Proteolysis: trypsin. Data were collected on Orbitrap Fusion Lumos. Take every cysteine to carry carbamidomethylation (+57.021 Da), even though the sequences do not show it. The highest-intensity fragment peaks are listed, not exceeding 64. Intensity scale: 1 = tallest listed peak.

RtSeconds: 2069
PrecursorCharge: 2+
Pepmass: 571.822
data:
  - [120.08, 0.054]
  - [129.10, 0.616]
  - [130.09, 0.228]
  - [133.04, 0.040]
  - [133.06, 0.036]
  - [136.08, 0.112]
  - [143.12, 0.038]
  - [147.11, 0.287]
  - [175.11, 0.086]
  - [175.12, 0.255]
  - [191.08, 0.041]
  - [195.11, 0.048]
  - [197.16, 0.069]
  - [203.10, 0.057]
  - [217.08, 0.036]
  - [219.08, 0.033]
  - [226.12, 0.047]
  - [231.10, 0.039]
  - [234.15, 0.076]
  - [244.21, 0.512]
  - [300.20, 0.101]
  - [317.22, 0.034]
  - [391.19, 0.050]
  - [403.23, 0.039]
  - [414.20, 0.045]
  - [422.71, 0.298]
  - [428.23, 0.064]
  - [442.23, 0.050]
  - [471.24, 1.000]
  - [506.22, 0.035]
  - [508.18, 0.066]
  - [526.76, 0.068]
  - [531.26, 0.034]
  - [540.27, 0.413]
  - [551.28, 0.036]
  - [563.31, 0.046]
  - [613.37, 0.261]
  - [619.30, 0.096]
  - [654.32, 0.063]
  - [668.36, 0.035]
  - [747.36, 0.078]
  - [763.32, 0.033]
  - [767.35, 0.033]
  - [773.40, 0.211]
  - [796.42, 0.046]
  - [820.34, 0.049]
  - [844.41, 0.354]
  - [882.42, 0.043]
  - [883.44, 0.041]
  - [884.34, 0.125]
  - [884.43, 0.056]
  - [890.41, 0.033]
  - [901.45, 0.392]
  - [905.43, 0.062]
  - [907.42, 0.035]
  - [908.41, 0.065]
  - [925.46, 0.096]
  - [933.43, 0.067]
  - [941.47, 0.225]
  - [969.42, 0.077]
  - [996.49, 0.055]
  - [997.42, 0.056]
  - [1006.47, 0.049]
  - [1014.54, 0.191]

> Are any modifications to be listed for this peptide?
Negative.

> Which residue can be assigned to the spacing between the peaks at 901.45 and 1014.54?
Here the gap is 113.09, a match for leucine or isoleucine (L/I) with its residue mass of 113.08.

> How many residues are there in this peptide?
9 amino acid residues.

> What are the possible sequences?
KIQCPIVER
Confidence: 0.99

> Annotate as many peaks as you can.
imm. C(cam) 133.04
y_1 175.12
y_3 403.23
y_7-H2O²⁺ 442.23
prec-NH3²⁺ 563.31
y_5 613.37
y_6 773.40
y_7-H2O 883.44
y_7-NH3 884.43
y_7 901.45
y_8 1014.54

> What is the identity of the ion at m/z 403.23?
Identity of m/z 403.23: y_3 - the last 3 residues (VER), charge 1+.

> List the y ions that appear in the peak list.
y1, y3, y5, y6, y7 and y8.

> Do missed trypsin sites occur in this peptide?
1 found, after K1.

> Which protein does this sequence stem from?
Small ribosomal subunit protein uS7 (RPS5, O15587), residues 65 to 73 (shared; other genes: 1).